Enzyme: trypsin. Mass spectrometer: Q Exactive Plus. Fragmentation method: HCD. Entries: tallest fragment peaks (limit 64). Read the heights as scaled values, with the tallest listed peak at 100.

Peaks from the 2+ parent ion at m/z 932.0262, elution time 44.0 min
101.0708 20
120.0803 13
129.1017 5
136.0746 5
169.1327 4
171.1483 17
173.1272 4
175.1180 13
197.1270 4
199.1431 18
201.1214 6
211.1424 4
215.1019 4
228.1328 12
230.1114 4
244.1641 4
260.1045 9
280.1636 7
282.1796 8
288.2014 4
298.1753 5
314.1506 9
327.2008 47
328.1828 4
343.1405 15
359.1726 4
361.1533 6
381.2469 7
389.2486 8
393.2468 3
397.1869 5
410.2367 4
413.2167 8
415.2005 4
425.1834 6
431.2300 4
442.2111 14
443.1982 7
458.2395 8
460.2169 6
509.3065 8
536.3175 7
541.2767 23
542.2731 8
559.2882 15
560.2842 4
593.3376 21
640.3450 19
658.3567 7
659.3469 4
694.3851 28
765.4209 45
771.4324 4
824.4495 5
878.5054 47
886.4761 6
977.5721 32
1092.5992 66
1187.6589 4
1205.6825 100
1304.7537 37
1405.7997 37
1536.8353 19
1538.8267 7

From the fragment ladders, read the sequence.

Neutral mass 1862.038 Da (precursor m/z 932.0262, 2+).

y series from the C-terminal end, starting value H2O + H+ (19.018):
y1 175.1180: +156.1002 = R
y2 288.2014: +113.0834 = L/I
y3 389.2486: +101.0472 = T
y4 536.3175: +147.0689 = F
y5 593.3376: +57.0201 = G
y6 694.3851: +101.0475 = T
y7 765.4209: +71.0358 = A
y8 878.5054: +113.0845 = L/I
y9 977.5721: +99.0667 = V
y10 1092.5992: +115.0271 = D
y11 1205.6825: +113.0833 = L/I
y12 1304.7537: +99.0712 = V
y13 1405.7997: +101.0460 = T
y14 1536.8353: +131.0356 = M
Difference between MH+ and the last y ion: 326.21 = an unresolved gap

From the N-terminus, the b series, with one proton (1.007) as its origin:
b2 199.1431: +198.1358 = maybe V + V
b3 327.2008: +128.0577 = Q
b4 458.2395: +131.0387 = M
b5 559.2882: +101.0487 = T
b6 658.3567: +99.0685 = V
b7 771.4324: +113.0757 = L/I

Reading, N- to C-terminus: {198.1358}QMTVLDVLATGFTLR (unresolved stretches are given as masses). L is written for L/I.

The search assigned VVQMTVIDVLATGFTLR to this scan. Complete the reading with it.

Gap 198.1358 -> VV (198.137)
Whole peptide: calculated 1862.034 Da, measured 1862.038.

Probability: 0.99
Fragment annotation: 101.0708 = Q immonium, 120.0803 = F immonium, 171.1483 = a2, 173.1272 = int TV-CO, 175.1180 = y1, 199.1431 = b2, 201.1214 = int TV, 215.1019 = int DV, 228.1328 = int VQ, 230.1114 = int ATG, 260.1045 = int QM, 288.2014 = y2, 327.2008 = b3, 328.1828 = int VID, 343.1405 = int QMT-H2O, 359.1726 = int VQM, 361.1533 = int QMT, 389.2486 = y3, 458.2395 = b4, 460.2169 = int VQMT, 536.3175 = y4, 541.2767 = b5-H2O, 559.2882 = b5, 593.3376 = y5, 640.3450 = b6-H2O, 658.3567 = b6, 694.3851 = y6, 765.4209 = y7, 771.4324 = b7, 878.5054 = y8, 977.5721 = y9, 1092.5992 = y10, 1205.6825 = y11, 1304.7537 = y12, 1405.7997 = y13, 1536.8353 = y14